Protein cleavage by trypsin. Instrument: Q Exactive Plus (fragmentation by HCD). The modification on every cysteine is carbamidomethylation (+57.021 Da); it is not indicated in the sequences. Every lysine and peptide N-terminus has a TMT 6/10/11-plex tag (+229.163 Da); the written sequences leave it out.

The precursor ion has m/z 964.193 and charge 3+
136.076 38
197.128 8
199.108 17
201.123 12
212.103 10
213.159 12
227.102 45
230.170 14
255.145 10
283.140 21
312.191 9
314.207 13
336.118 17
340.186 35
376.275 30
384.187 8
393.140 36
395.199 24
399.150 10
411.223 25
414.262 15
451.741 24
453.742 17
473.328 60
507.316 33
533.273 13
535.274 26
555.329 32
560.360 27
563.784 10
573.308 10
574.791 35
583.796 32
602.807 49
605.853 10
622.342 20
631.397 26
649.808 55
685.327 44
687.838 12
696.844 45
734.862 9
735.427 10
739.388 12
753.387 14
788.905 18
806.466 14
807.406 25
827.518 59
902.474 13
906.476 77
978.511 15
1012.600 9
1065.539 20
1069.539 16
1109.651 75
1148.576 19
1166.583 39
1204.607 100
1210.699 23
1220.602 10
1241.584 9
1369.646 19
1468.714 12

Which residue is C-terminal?
The residue is lysine (K).

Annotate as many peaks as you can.
* 136.076 = Imm-Y
* 212.103 = PGG internal
* 230.170 = intact tag
* 283.140 = PGGA internal
* 314.207 = LVT internal
* 336.118 = YGD internal
* 376.275 = y1
* 393.140 = YGDG internal
* 414.262 = y6++
* 473.328 = y2
* 555.329 = y10++
* 560.360 = y3
* 573.308 = b3
* 605.853 = y11++
* 631.397 = y4
* 807.406 = b5
* 827.518 = y6
* 906.476 = b6
* 1012.600 = y9
* 1069.539 = b7
* 1109.651 = y10
* 1210.699 = y11
* 1241.584 = b9
* 1369.646 = b11
* 1468.714 = b12

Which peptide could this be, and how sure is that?
DLDYAVYGDGAVLVTPGGAPVASPK (0.99)

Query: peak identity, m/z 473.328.
m/z 473.328 is identified as y2, representing the last 2 residues (PK), charge 1+.

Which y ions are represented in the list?
y1, y2, y3, y4, y6, y9, y10 and y11.